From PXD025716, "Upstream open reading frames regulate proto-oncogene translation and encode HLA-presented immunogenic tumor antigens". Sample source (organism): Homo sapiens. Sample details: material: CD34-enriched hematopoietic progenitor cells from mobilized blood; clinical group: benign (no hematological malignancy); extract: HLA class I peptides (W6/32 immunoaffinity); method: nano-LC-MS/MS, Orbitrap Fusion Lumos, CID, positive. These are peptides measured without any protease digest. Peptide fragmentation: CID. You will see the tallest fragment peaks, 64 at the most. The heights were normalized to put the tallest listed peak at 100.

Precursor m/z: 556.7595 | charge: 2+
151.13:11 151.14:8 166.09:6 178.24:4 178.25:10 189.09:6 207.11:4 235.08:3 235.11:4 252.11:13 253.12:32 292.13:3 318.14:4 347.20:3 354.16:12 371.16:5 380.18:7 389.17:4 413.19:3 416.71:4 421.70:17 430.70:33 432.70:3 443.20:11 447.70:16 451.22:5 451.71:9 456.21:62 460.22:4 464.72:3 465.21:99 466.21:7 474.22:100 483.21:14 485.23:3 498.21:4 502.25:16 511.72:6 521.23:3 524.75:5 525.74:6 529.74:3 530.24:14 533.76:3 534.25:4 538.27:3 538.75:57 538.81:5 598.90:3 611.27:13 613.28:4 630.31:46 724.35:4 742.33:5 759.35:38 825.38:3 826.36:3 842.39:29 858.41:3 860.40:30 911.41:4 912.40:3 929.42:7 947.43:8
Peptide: NHHLQETSF - near certain, 99%
Formula: C48H69N15O16 | Theoretical neutral mass: 1111.5047 Da | Matched intensity: 65% | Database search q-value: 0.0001 | Neutral mass: 1111.504 Da | Order not fixed by the main ion series: N1-H2
Marked peaks:
151.13 11 ?
151.14 8 ?
166.09 6 y1
178.24 4 ?
178.25 10 ?
189.09 6 internal-TS
207.11 4 ?
235.08 3 b2-NH3
235.11 4 y2-H2O
252.11 13 b2
253.12 32 y2
292.13 3 ?
318.14 4 ?
347.20 3 ?
354.16 12 y3
371.16 5 b3-H2O
380.18 7 b6++
389.17 4 b3
413.19 3 ?
416.71 4 ?
421.70 17 b7-H2O++
430.70 33 b7++
432.70 3 ?
443.20 11 ?
447.70 16 ?
451.22 5 ?
451.71 9 ?
456.21 62 ?
460.22 4 ?
464.72 3 ?
465.21 99 b8-H2O++
466.21 7 ?
474.22 100 b8++
483.21 14 y4
485.23 3 b4-NH3
498.21 4 ?
502.25 16 b4
511.72 6 ?
521.23 3 ?
524.75 5 ?
525.74 6 ?
529.74 3 ?
530.24 14 ?
533.76 3 ?
534.25 4 ?
538.27 3 ?
538.75 57 ?
538.81 5 ?
598.90 3 ?
611.27 13 y5
613.28 4 b5-NH3
630.31 46 b5
724.35 4 y6
742.33 5 b6-NH3
759.35 38 b6
825.38 3 ?
826.36 3 ?
842.39 29 b7-H2O
858.41 3 ?
860.40 30 b7
911.41 4 ?
912.40 3 ?
929.42 7 b8-H2O
947.43 8 b8